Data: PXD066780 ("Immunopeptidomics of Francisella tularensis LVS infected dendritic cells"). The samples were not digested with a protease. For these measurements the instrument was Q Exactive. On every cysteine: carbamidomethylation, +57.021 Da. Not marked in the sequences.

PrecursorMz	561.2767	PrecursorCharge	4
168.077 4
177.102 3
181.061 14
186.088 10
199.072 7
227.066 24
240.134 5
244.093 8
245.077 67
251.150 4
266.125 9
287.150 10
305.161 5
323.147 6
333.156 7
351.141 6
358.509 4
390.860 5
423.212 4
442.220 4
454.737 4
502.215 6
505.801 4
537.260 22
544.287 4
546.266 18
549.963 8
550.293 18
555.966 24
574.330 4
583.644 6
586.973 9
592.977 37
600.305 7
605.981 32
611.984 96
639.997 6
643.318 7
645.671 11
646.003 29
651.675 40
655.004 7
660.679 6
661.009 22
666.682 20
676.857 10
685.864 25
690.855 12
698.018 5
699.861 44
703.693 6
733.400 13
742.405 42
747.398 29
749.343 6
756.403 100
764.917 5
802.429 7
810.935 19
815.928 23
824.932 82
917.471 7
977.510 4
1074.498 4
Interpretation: EKEDRRYNPPIIHQGFQD, 0.90
Molecular formula: C98H148N30O31
Precursor error: -6.7 ppm
Cleavages seen: 10 of 17
Species: Mus musculus
Observed mass: 2241.078 Da
Residues the ladder does not order: E1-D4, R5-N8
Assignments:
  502.215 b4
  546.266 b8²⁺
  643.318 b10²⁺
  699.861 b11²⁺
  756.403 b12²⁺
  824.932 b13²⁺
  550.293 b13³⁺
  592.977 b14³⁺
  917.471 b15²⁺
  611.984 b15³⁺
  661.009 b16³⁺
  703.693 b17³⁺
  244.093 y2-H2O
  245.077 y2-NH3
  240.134 b2-H2O
  1074.498 b8-NH3
  537.260 b8-H2O²⁺
  690.855 b11-H2O²⁺
  747.398 b12-H2O²⁺
  815.928 b13-H2O²⁺
  186.088 QG internal
  251.150 IH internal
  266.125 HQ internal
  323.147 HQG internal
  333.156 QGF internal